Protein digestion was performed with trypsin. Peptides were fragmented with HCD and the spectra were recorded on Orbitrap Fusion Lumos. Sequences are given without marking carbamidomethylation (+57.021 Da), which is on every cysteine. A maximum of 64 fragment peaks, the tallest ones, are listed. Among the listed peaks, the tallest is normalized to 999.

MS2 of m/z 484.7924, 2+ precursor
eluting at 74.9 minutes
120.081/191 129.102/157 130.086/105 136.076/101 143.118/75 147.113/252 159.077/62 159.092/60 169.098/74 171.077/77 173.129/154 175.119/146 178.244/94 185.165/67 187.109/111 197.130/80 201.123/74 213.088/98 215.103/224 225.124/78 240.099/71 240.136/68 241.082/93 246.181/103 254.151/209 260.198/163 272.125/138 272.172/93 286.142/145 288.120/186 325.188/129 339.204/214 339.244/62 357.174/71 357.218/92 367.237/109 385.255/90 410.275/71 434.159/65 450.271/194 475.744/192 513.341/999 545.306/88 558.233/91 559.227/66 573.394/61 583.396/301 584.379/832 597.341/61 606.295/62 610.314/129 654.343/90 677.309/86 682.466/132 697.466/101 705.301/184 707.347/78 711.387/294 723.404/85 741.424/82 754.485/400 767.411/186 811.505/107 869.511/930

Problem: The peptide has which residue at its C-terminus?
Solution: The residue is lysine (K).

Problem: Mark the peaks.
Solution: y1-H2O (129.102) | y1-NH3 (130.086) | y1 (147.113) | internal AP (169.098) | a2 (187.109) | b2 (215.103) | internal PGV (254.151) | y2 (260.198) | b3 (272.125) | internal N[Deamidated]GI (286.142) | internal APGV (325.188) | internal GIAP (339.204) | internal PGVI (367.237) | y5 (513.341) | y6 (584.379) | y7 (697.466) | y8 (754.485) | y9 (869.511)

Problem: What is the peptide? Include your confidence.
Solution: VN[Deamidated]GIAPGVIK, probability 99%